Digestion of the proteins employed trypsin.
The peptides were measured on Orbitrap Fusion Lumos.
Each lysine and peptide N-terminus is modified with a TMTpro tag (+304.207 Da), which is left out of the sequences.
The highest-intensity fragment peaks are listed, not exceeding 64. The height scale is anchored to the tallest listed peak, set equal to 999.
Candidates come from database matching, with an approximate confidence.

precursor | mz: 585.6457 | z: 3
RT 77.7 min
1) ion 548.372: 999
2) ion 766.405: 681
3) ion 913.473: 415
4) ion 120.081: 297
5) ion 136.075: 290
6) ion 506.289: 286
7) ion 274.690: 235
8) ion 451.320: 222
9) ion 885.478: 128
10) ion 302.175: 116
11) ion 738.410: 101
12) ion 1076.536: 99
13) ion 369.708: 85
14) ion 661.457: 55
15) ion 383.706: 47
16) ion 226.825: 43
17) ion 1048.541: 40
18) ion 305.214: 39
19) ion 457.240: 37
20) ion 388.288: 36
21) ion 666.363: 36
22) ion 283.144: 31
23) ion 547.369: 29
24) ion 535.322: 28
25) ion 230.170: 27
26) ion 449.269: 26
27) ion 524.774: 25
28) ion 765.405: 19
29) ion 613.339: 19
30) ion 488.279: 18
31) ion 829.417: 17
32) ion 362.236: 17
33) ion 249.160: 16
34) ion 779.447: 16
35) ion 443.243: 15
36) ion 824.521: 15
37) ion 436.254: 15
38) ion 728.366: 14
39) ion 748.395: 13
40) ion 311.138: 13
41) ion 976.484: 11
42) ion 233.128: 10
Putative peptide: MVMLFTN[Deamidated]SHTIR, 90%
Modifications: deamidation on N7
Chemical formula: C71[13C]7H128N18[15N]2O21S2
Calculated monoisotopic mass: 1753.9180 Da
Share of listed intensity explained: 10%
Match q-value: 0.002
Measured neutral mass: 1753.915 Da
Residues the ladder does not order: S8-R12
Fragment assignments:
1) ion 548.372: 999 "unknown"
2) ion 766.405: 681 "unknown"
3) ion 913.473: 415 "unknown"
4) ion 120.081: 297 "imm. F"
5) ion 136.075: 290 "unknown"
6) ion 506.289: 286 "unknown"
7) ion 274.690: 235 "unknown"
8) ion 451.320: 222 "unknown"
9) ion 885.478: 128 "unknown"
10) ion 302.175: 116 "unknown"
11) ion 738.410: 101 "unknown"
12) ion 1076.536: 99 "unknown"
13) ion 369.708: 85 "unknown"
14) ion 661.457: 55 "unknown"
15) ion 383.706: 47 "unknown"
16) ion 226.825: 43 "unknown"
17) ion 1048.541: 40 "unknown"
18) ion 305.214: 39 "intact tag"
19) ion 457.240: 37 "unknown"
20) ion 388.288: 36 "unknown"
21) ion 666.363: 36 "b(3)"
22) ion 283.144: 31 "unknown"
23) ion 547.369: 29 "unknown"
24) ion 535.322: 28 "b(2)"
25) ion 230.170: 27 "unknown"
26) ion 449.269: 26 "unknown"
27) ion 524.774: 25 "unknown"
28) ion 765.405: 19 "unknown"
29) ion 613.339: 19 "y(5)"
30) ion 488.279: 18 "unknown"
31) ion 829.417: 17 "y(7)"
32) ion 362.236: 17 "unknown"
33) ion 249.160: 16 "unknown"
34) ion 779.447: 16 "b(4)"
35) ion 443.243: 15 "unknown"
36) ion 824.521: 15 "unknown"
37) ion 436.254: 15 "b(1)"
38) ion 728.366: 14 "y(6)"
39) ion 748.395: 13 "unknown"
40) ion 311.138: 13 "unknown"
41) ion 976.484: 11 "y(8)"
42) ion 233.128: 10 "unknown"